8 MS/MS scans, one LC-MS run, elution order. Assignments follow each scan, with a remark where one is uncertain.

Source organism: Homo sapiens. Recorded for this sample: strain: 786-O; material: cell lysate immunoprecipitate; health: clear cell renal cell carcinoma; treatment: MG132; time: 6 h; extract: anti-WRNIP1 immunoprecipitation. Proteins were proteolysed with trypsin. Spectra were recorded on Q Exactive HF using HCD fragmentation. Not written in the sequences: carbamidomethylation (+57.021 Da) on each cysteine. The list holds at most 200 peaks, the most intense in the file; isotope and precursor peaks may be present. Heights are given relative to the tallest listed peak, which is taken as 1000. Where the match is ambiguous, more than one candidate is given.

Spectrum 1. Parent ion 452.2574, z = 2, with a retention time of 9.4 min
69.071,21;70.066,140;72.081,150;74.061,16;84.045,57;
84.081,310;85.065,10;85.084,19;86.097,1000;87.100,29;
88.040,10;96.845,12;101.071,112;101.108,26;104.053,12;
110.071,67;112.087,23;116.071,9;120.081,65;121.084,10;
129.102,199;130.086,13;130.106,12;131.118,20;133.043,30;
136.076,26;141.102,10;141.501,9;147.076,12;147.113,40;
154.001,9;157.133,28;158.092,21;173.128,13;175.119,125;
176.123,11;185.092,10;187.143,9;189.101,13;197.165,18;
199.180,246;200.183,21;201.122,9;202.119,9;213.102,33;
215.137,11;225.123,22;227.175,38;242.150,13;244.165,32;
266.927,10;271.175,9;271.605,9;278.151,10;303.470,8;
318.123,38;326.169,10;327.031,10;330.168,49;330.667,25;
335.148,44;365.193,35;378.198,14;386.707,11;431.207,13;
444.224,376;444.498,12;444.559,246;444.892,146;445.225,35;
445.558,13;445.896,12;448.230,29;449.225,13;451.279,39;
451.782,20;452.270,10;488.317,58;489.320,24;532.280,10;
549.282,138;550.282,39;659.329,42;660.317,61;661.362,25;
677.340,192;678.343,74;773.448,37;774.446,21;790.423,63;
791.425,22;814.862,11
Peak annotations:
imm L/I	86.10
a2	199.18
y5	677.34
y4	549.28
y1	175.12
imm Q	101.07
y5+i	678.34
y6	790.42
y5-NH3	660.32
imm Q-NH3	84.05
y5-H2O^2	330.17
y2	335.15
y5-H2O	659.33
y4+i	550.28
y2-NH3	318.12
b2	227.18
imm C(cam)	133.04
y3	448.23
imm L/I+i	87.10
y5-H2O^2+i	330.67
imm R-NH3	112.09
y6+i	791.43
y1-NH3	158.09
a2+i	200.18
imm T	74.06
y3-NH3	431.21
int(LQ)	242.15
int(TL)	215.14
y1+i	176.12
y6-H2O^2	386.71
int(TL-CO)	187.14
Proposed peptide: ILQTLCR
Estimated confidence: very high
Monoisotopic mass: 902.5008 Da | Precursor error: -0.6 ppm | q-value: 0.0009

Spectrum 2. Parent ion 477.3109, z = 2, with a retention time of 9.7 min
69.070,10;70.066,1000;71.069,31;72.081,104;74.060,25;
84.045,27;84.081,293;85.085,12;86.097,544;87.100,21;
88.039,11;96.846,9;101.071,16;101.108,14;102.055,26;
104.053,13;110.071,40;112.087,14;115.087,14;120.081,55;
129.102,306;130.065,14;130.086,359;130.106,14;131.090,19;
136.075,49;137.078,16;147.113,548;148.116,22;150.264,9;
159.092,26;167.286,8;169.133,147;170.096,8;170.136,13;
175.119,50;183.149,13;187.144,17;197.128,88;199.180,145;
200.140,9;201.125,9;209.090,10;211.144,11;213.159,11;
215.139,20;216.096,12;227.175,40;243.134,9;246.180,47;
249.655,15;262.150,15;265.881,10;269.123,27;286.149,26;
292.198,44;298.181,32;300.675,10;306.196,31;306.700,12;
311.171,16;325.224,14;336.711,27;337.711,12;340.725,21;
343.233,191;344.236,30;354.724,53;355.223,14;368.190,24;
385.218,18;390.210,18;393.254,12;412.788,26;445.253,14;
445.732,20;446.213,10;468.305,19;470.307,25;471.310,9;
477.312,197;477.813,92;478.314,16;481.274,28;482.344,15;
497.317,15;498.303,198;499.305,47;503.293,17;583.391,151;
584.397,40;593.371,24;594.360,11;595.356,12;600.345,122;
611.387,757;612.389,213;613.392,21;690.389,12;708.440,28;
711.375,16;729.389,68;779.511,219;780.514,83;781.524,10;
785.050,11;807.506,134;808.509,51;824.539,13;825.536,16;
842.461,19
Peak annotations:
imm P	70.07
b5	611.39
y1	147.11
imm L/I	86.10
y1-NH3	130.09
y1-H2O	129.10
imm K-NH3	84.08
a7	779.51
b5+i	612.39
b4	498.30
prec^2	477.31
y3	343.23
a5	583.39
int(PV-CO)	169.13
int(LI-CO)	199.18
b7	807.51
imm V	72.08
prec^2+i	477.81
int(PV)	197.13
a7+i	780.51
b6^2	354.72
b7+i	808.51
y2	246.18
b4+i	499.31
int(LI)	227.18
a5+i	584.40
b5^2	306.20
imm P+i	71.07
y3+i	344.24
b4-NH3	481.27
b6	708.44
imm E-H2O	84.05
b2-NH3	269.12
b2	286.15
a1	102.06
y7^2	412.79
a4	470.31
b5-H2O	593.37
b3-NH3	368.19
y1+i	148.12
imm L/I+i	87.10
b5+2i	613.39
prec-H2O^2	468.31
y1-NH3+i	131.09
b3	385.22
prec^2+2i	478.31
b4^2	249.66
int(RVLI)	482.34
y1-H2O+i	130.11
b6^2+i	355.22
imm R-NH3	112.09
y3-H2O	325.22
imm K	101.11
int(IP-CO)	183.15
int(PV-CO)+i	170.14
b5^2+i	306.70
imm K-NH3+i	85.09
b5-NH3	594.36
int(IP)	211.14
int(VL)	213.16
a7+2i	781.52
a4+i	471.31
Proposed peptide: ERVLIPVK
Estimated confidence: very high
Monoisotopic mass: 952.6070 Da | Precursor error: +0.3 ppm | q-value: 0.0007

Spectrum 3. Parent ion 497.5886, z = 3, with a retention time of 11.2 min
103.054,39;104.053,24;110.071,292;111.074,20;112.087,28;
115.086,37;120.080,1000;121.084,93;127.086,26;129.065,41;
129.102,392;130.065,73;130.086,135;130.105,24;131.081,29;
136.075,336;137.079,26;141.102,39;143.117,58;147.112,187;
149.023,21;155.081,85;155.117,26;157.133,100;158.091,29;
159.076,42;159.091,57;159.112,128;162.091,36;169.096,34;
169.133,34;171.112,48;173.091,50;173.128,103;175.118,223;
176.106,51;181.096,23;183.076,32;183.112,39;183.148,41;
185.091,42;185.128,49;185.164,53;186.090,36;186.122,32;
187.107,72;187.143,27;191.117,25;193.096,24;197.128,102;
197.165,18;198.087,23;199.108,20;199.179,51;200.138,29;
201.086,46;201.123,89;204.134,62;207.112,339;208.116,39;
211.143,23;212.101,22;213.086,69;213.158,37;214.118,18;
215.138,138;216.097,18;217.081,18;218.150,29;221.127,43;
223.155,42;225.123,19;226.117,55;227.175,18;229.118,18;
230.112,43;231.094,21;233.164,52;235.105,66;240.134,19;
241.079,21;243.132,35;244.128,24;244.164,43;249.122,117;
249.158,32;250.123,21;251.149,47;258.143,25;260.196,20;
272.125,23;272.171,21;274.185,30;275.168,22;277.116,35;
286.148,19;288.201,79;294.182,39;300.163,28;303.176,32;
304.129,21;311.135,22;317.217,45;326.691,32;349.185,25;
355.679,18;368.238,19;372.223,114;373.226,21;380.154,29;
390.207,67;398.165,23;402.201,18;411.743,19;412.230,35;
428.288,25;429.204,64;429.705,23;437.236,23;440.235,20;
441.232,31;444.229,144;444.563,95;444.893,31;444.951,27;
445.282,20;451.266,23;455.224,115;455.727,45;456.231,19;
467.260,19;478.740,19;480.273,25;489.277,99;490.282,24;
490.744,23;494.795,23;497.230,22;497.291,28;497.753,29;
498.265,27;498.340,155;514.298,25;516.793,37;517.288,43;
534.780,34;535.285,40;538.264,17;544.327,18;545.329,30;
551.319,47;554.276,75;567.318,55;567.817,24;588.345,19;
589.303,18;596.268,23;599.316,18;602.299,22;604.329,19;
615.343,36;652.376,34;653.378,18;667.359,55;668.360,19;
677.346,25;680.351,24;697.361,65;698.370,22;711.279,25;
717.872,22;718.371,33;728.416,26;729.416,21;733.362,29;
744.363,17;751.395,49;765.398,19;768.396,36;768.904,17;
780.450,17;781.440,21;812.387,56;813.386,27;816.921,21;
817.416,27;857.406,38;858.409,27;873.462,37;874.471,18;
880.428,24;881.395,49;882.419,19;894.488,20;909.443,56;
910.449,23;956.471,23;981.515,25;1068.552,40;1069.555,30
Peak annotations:
imm F	120.08
y1-H2O	129.10
imm Y	136.08
imm H	110.07
y1	147.11
y1-NH3	130.09
y4	372.22
imm F+i	121.08
y2-NH3	201.12
b6^2	429.20
imm W	159.09
int(PGA)	226.12
y5	535.29
b6	857.41
b3	441.23
y2	218.15
y2-H2O	200.14
imm R-NH3	112.09
b6+i	858.41
imm Y+i	137.08
y3-NH3	258.14
y11^2	677.35
y1-H2O+i	130.11
b7	956.47
b6^2+i	429.71
y3	275.17
y4+i	373.23
imm H+i	111.07
b7^2	478.74
b5-H2O^2	355.68
Proposed peptide: HRFWTEVYPGAK
Estimated confidence: very high
Monoisotopic mass: 1489.7466 Da | Precursor error: -1.8 ppm | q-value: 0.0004

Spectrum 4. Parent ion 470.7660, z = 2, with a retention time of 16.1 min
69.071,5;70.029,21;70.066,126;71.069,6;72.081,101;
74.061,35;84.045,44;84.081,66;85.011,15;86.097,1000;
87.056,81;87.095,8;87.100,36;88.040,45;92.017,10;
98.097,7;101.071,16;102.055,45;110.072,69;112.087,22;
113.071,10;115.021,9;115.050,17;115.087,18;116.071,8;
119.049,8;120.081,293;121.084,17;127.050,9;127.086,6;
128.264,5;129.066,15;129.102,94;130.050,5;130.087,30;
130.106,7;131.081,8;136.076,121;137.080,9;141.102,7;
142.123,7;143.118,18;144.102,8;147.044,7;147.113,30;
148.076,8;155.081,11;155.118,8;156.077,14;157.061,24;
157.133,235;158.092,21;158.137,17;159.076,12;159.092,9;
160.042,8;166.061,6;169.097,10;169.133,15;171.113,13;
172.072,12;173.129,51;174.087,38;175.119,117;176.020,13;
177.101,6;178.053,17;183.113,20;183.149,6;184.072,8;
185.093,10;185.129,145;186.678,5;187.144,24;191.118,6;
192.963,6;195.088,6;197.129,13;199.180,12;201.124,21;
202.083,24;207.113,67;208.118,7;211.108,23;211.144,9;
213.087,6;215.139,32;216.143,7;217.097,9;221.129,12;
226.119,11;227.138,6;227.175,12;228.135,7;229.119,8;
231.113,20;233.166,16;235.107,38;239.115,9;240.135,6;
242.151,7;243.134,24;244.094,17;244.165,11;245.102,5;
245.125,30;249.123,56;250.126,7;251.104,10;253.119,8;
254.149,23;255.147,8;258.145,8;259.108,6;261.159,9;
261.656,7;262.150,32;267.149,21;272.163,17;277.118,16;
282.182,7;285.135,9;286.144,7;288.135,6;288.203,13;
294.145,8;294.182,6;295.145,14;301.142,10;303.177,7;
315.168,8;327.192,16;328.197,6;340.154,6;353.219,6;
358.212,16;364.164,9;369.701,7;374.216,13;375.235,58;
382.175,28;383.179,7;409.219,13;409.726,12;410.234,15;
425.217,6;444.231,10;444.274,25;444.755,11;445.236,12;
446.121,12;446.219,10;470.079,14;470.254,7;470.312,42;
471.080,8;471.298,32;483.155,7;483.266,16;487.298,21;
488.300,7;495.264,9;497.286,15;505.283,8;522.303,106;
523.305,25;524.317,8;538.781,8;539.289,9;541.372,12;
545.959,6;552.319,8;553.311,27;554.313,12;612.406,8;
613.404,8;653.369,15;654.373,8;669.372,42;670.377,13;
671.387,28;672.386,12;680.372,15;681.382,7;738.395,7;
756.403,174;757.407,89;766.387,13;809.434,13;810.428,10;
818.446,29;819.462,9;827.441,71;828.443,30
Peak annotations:
imm L/I	86.10
imm F	120.08
a2	157.13
y6	756.40
b2	185.13
y1	175.12
y4	522.30
y6+i	757.41
y7	827.44
int(SF-CO)	207.11
y3	375.24
int(LS-CO)	173.13
y5	669.37
int(SF)	235.11
imm L/I+i	87.10
y2	262.15
y7+i	828.44
y2-NH3	245.13
int(SFF)	382.18
y4+i	523.31
b3-H2O	254.15
imm R-NH3	112.09
int(FF-CO)	267.15
int(LS)	201.12
y1-NH3	158.09
int(LS-H2O)	183.11
imm F+i	121.08
a2+i	158.14
b3	272.16
int(FL-CO)	233.17
y3-NH3	358.21
int(FF)	295.15
y5+i	670.38
y7-H2O	809.43
int(AS)	159.08
a3	244.17
int(FL)	261.16
int(SFF-H2O)	364.16
int(SF-H2O)	217.10
int(AS-CO)	131.08
int(SF-CO)+i	208.12
y6-H2O	738.40
y6-H2O^2	369.70
int(SFF)+i	383.18
y4^2	261.66
Proposed peptide: LASFFLSR
Estimated confidence: very high
Monoisotopic mass: 939.5178 Da | Precursor error: -0.4 ppm | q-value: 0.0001

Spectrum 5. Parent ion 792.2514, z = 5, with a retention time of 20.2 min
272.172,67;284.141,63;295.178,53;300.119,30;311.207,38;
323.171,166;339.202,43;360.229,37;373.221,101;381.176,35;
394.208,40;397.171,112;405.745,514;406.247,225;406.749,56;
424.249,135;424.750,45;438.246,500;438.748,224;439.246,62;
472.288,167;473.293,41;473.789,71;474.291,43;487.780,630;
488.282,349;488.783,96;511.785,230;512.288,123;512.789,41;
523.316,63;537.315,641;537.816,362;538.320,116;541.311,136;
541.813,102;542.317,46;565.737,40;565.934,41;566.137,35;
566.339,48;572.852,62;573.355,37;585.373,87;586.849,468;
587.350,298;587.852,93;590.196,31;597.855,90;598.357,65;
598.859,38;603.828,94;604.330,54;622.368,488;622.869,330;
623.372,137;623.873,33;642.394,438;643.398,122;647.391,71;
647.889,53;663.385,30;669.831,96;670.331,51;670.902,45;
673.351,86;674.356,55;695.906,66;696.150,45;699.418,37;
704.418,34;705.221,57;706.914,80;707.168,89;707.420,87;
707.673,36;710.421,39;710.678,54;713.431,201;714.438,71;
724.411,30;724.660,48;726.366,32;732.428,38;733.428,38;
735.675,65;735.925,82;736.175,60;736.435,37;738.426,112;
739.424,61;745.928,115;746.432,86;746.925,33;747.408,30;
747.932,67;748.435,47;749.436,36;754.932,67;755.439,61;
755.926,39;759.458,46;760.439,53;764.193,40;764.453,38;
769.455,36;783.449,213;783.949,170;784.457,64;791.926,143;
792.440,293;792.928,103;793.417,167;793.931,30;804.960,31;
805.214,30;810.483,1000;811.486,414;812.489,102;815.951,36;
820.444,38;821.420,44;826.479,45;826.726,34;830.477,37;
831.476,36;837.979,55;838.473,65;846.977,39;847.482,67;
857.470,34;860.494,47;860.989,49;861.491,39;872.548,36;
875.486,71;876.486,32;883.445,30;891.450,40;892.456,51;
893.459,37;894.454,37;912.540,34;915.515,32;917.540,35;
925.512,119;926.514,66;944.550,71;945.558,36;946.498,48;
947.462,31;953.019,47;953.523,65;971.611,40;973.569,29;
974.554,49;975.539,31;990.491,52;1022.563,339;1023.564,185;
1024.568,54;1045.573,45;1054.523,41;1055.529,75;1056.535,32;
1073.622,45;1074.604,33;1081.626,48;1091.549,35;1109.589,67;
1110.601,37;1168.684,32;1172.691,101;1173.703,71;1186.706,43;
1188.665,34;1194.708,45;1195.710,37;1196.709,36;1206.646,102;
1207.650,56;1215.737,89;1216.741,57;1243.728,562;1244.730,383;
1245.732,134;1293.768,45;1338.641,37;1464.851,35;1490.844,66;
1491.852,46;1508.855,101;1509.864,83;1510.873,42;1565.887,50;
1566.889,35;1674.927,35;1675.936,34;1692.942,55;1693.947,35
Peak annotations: nothing assigned
Proposed peptide: no peptide assigned

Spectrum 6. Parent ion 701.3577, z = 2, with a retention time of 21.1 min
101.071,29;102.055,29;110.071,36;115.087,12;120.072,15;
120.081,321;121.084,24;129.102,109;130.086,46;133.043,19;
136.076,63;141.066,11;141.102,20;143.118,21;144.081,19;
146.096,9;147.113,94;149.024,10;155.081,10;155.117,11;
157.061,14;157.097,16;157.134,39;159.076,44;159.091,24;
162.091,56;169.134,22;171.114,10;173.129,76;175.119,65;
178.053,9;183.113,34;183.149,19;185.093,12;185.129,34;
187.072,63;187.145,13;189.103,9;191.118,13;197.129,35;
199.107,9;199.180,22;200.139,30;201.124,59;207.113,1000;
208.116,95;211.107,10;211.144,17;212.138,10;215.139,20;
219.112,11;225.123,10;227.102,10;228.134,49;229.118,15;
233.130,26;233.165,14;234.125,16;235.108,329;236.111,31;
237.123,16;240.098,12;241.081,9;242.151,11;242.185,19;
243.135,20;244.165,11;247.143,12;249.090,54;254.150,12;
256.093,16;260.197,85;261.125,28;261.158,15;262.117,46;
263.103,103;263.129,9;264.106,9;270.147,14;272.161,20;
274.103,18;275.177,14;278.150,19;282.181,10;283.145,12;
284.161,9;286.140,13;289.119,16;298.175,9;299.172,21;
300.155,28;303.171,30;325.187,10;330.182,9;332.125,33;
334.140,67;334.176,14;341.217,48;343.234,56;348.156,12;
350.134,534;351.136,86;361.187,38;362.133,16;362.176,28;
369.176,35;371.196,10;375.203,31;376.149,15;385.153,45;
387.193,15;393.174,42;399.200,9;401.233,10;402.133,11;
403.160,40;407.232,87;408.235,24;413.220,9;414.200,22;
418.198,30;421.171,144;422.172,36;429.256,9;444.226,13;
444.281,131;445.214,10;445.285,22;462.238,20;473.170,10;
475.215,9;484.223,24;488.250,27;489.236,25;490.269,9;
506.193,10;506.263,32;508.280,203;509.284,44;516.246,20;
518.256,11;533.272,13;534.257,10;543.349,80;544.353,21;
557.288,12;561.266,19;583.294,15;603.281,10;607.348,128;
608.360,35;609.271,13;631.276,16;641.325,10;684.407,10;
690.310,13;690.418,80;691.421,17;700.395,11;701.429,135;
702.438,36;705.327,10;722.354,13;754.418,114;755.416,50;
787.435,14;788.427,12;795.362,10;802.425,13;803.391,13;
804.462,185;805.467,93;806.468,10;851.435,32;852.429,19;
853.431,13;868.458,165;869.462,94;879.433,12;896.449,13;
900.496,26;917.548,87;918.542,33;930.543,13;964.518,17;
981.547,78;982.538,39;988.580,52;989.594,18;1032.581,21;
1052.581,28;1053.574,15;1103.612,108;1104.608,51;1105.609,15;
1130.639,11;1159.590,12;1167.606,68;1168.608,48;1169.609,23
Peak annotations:
a2	207.11
b3	350.13
b2	235.11
imm F	120.08
y4	508.28
y7-CH4SO	804.46
y7	868.46
b4	421.17
y4-CH4SO	444.28
y5	607.35
y6	754.42
y1-H2O	129.10
y10-CH4SO	1103.61
int(FD)	263.10
a2+i	208.12
y7+i	869.46
y1	147.11
y7-CH4SO+i	805.47
y3	407.23
y8-CH4SO	917.55
b3+i	351.14
y2	260.20
y6-CH4SO	690.42
y5-CH4SO	543.35
y8	981.55
int(VT-CO)	173.13
y10	1167.61
int(FDA)	334.14
int(DA)	187.07
int(VT)	201.12
y3-CH4SO	343.23
int(TM(+15.99))	249.09
y9-CH4SO	988.58
y10-CH4SO+i	1104.61
y6+i	755.42
int(LN)	228.13
y10+i	1168.61
y1-NH3	130.09
int(NF)	262.12
y4+i	509.28
int(DA-CO)	159.08
a4	393.17
b4-H2O	403.16
int(AL-CO)	157.13
int(NFV)	361.19
b4+i	422.17
int(VT-H2O)	183.11
int(AL)	185.13
b3-H2O	332.13
y7-NH3	851.44
a5	506.26
b2+i	236.11
int(LNF)	375.20
int(LN-CO)	200.14
int(M(+15.99)L)	261.13
int(TM(+15.99)L)	362.18
int(DAL)	300.16
y9	1052.58
int(M(+15.99)L-CO)	233.13
imm F+i	121.08
y3+i	408.24
y10+2i	1169.61
int(DALN)	414.20
y4-CH4SO+i	445.29
int(ALN)	299.17
y5-CH4SO+i	544.35
int(NFVT)	462.24
b5-H2O	516.25
y2-H2O	242.19
y8-NH3	964.52
y6-CH4SO+i	691.42
int(NF-CO)	234.13
b6-NH3	631.28
y10-CH4SO+2i	1105.61
int(FV)	247.14
int(VTM(+15.99))	348.16
y7-CH4SO+2i	806.47
b7	795.36
b5	534.26
y4-H2O	490.27
int(FD)+i	264.11
Proposed peptide: SFDALNFVTM(+15.99)LK
Estimated confidence: very high
Monoisotopic mass: 1400.7010 Da | Precursor error: -0.1 ppm | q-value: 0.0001

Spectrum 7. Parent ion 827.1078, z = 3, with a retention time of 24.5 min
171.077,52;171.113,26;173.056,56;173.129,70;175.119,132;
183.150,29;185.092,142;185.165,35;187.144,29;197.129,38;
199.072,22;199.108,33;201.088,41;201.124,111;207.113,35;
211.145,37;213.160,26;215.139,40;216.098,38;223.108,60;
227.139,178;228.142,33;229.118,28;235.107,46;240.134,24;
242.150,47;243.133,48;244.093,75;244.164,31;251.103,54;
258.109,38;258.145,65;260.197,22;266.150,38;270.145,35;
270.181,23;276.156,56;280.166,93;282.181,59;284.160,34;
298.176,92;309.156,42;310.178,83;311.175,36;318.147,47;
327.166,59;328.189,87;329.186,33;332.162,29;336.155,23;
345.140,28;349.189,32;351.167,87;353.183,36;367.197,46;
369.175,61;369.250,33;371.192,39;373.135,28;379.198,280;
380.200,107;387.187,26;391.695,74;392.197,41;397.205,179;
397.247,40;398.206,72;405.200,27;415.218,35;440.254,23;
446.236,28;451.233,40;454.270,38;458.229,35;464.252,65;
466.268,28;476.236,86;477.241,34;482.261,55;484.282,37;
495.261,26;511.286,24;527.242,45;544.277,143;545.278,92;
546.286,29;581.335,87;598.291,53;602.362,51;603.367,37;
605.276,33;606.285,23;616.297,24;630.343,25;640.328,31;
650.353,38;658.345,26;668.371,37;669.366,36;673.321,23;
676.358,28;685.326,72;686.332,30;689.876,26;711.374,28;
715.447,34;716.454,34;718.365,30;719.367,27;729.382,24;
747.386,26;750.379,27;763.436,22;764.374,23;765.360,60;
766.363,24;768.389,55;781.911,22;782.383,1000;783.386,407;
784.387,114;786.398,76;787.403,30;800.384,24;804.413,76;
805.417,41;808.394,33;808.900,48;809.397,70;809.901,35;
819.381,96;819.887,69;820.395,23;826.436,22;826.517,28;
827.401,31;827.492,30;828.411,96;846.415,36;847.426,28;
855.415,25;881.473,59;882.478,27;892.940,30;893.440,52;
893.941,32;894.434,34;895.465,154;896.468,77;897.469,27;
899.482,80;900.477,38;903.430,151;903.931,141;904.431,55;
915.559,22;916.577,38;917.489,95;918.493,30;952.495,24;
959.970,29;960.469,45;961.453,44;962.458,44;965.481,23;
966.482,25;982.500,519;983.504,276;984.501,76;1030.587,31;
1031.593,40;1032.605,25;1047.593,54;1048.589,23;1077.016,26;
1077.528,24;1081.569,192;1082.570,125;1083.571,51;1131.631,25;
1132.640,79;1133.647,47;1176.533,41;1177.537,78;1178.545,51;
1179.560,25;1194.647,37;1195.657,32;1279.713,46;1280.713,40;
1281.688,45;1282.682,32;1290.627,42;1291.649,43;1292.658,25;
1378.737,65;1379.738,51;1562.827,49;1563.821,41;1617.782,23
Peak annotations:
y6	782.38
y8	982.50
y6+i	783.39
y8+i	983.50
y9	1081.57
y7	895.47
int(PS)	185.09
y1	175.12
y9+i	1082.57
y6+2i	784.39
b2	201.12
b10	917.49
int(IPS-H2O)	280.17
int(IPS)	298.18
b5	476.24
b10-H2O	899.48
y7+i	896.47
b9-H2O	786.40
b9	804.41
y8+2i	984.50
y6^2	391.70
y5	685.33
a2	173.13
y12	1378.74
int(PSPS)	369.18
y6-NH3	765.36
int(PSPSL)	482.26
y4	598.29
y12+i	1379.74
y9+2i	1083.57
y14	1562.83
int(LAG)	242.15
int(SF)	235.11
y11	1281.69
y14+i	1563.82
y6^2+i	392.20
b9+i	805.42
y3	451.23
int(PSLV)	397.25
b4-H2O	371.19
int(IP)	211.15
y10	1194.65
b5-H2O	458.23
int(LV-CO)	185.17
int(SF-CO)	207.11
b3-H2O	270.15
b5+i	477.24
y10+i	1195.66
y11+i	1282.68
b10+i	918.49
b9-H2O+i	787.40
y5+i	686.33
int(PSF)	332.16
int(IP-CO)	183.15
b7	676.36
y7+2i	897.47
b7-H2O	658.35
b8	747.39
int(GI)	171.11
int(LV)	213.16
y12^2	689.88
y8-NH3+i	966.48
y6-NH3+i	766.36
b8-H2O	729.38
y8-NH3	965.48
y6-H2O	764.37
y14^2	781.91
Proposed peptide: LSSTSSLAGIPSPSLVSLPSFFER
Estimated confidence: very high
Monoisotopic mass: 2478.3006 Da | Precursor error: +0.4 ppm | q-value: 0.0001

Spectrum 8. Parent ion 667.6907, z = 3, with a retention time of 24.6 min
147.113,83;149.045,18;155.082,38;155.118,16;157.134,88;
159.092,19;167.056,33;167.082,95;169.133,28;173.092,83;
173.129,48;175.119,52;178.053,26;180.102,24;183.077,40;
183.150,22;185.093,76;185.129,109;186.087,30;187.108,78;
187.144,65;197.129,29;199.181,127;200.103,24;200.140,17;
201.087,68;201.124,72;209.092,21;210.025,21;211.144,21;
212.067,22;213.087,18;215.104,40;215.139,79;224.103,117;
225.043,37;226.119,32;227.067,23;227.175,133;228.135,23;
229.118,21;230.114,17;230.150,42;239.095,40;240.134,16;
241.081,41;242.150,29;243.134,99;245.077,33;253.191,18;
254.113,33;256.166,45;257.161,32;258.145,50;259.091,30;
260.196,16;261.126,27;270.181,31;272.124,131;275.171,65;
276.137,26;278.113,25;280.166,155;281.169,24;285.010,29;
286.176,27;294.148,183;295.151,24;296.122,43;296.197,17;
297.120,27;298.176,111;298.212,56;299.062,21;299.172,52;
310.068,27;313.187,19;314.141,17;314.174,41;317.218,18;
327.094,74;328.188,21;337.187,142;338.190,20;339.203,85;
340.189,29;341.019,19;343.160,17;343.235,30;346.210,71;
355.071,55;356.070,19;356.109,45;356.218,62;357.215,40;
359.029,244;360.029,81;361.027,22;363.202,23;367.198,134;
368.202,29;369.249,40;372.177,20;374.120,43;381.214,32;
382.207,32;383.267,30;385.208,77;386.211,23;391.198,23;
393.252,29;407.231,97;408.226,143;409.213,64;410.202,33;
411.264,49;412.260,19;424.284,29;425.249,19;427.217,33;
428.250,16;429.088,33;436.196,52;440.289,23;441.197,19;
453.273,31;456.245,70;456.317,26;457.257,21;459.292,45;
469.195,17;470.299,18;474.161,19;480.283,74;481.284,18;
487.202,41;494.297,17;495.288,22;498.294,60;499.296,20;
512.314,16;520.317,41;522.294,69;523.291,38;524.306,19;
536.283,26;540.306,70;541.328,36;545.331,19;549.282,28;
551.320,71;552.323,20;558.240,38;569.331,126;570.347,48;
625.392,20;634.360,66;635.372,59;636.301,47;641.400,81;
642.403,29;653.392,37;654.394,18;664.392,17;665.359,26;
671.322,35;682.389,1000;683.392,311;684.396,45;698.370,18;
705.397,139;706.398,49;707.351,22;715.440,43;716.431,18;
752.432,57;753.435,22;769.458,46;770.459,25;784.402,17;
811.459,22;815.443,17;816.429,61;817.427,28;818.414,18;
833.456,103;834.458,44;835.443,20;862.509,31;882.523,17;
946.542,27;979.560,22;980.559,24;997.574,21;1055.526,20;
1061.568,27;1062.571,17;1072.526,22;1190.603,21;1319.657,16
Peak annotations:
y2	294.15
y6	705.40
b4-H2O	367.20
b3	272.12
b6	569.33
y7	833.46
y3	407.23
y1	147.11
a2	173.09
y6-CH4SO	641.40
b4	385.21
b5-H2O	480.28
b6-H2O	551.32
b2	201.09
y5	634.36
y7-NH3	816.43
b5	498.29
int(ALL)	298.21
int(ANL)	299.17
y6+i	706.40
y7-CH4SO	769.46
int(AAL)	256.17
int(EED-H2O)	356.11
y7+i	834.46
int(EED)	374.12
y2-CH4SO	230.15
int(ALE)	314.17
y4	520.32
int(LEED)	487.20
b2-H2O	183.08
a4	357.22
int(AALL)	369.25
b3-H2O	254.11
y3-CH4SO	343.24
y6-CH4SO+i	642.40
b4-H2O+i	368.20
y7-NH3+i	817.43
y8	946.54
y9	1061.57
y4-CH4SO	456.32
y2-H2O	276.14
y7-CH4SO+i	770.46
y2+i	295.15
b4+i	386.21
b8	811.46
y9-CH4SO	997.57
y10	1190.60
b6-H2O+i	552.32
b10	1055.53
int(LEE)	372.18
b5+i	499.30
int(IQA)	313.19
a5	470.30
b5-H2O+i	481.28
y9+i	1062.57
y11	1319.66
Proposed peptide: EAALLALEEDIQANLIM(+15.99)K
Estimated confidence: very high
Monoisotopic mass: 2000.0500 Da | Precursor error: +0.1 ppm | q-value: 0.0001